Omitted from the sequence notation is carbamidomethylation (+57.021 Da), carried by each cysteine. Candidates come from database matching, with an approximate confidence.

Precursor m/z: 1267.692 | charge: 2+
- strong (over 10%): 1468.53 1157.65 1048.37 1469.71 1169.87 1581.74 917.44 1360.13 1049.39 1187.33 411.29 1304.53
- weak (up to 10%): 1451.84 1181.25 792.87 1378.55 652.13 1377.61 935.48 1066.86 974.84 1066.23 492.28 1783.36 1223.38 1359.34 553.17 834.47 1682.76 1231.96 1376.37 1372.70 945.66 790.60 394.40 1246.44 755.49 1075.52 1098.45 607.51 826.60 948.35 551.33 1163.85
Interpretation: [Delta:H(2)C(2)]-LQVGEVVTTIPTIGFNVETVTYK (35%)
Precursor neutral mass: 2533.369 Da
Marked peaks:
1468.53 → y(13)
1157.65 → y(10)
1048.37 → b(10)-H2O
1469.71 → y(13) isotope
1581.74 → y(14) or b(15)
411.29 → y(3)
652.13 → b(6)
1377.61 → b(13)
492.28 → y(4)-H2O
553.17 → b(5)
834.47 → b(8)-H2O
1682.76 → y(15)
1246.44 → b(12)-H2O
1075.52 → y(20)-H2O^2+

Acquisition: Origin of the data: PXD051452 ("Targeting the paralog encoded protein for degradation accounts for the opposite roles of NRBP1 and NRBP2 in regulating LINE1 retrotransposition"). Species: Homo sapiens. Experimental condition: strain: MCF-7; material: cells; extract: immunoprecipitate, in-gel trypsin digest. Protein cleavage by trypsin. The fragment scans are low resolution (about ±0.5 m/z).